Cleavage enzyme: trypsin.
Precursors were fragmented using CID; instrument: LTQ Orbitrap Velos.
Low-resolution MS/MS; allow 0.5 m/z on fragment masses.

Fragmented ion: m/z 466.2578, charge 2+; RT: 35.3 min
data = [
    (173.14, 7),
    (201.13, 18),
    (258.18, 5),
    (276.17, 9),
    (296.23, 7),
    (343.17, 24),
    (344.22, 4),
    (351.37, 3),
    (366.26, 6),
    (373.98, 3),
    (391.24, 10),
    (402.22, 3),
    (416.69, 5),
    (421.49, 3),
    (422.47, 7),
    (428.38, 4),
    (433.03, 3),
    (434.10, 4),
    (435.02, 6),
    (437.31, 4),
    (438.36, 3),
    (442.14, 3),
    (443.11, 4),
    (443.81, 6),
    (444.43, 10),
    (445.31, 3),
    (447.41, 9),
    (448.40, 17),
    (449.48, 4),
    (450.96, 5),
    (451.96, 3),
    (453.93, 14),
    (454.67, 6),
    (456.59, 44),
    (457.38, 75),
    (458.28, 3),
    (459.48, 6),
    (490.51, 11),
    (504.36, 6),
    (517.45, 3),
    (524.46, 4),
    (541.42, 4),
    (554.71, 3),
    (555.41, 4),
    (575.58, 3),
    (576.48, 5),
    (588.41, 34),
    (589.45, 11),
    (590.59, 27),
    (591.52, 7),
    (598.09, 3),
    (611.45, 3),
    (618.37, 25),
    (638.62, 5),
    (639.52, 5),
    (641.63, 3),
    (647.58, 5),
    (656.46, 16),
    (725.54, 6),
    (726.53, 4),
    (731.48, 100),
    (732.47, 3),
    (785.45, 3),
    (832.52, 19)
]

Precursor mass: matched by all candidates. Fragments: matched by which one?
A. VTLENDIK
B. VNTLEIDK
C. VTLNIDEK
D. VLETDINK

Choice C, VTLNIDEK.

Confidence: 99%
Annotation:
mz,ion
731.48,y6
457.38,p-H2O^2+
618.37,y5
832.52,y7
201.13,b2
656.46,b6
391.24,y3
276.17,y2
173.14,a2
296.23,b3-H2O
504.36,y4
258.18,y2-H2O
428.38,b4
541.42,b5
732.47,y6 iso1
785.45,b7